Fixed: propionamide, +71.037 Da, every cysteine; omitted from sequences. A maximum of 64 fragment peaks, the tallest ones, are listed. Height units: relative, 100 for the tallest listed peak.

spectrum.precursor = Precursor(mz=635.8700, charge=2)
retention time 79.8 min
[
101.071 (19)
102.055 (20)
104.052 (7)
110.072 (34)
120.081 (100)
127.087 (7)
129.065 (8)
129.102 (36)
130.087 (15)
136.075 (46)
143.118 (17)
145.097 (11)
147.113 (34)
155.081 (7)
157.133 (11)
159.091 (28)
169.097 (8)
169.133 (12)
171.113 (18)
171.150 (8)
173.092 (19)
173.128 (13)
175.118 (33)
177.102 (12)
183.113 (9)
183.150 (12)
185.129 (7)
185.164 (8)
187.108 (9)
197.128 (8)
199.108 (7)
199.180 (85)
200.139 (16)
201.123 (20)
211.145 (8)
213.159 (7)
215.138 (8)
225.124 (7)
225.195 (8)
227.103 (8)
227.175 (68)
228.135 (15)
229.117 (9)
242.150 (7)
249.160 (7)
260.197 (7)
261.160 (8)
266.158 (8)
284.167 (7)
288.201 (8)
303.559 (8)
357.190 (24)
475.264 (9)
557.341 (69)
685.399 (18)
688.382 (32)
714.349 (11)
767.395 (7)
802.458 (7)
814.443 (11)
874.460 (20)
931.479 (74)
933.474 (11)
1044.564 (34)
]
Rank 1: LLIGWMPTAIR (0.99)
Chemical formula: C60H99N15O13S
Intensity explained: 39%
Cleavages seen: 7 of 10
Precursor neutral mass: 1269.725 Da
Peak labels: 175.118 is y1, 288.201 is y2, 557.341 is y5, 688.382 is y6, 874.460 is y7, 931.479 is y8, 1044.564 is y9, 227.175 is b2, 199.180 is a2, 357.190 is int. IGW, 104.052 is M immonium, 159.091 is W immonium

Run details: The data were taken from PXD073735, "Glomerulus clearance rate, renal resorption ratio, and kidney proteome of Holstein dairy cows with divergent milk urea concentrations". Sample origin: Bos taurus. The peptides come from proteins digested with trypsin. Instrument used: Q Exactive HF.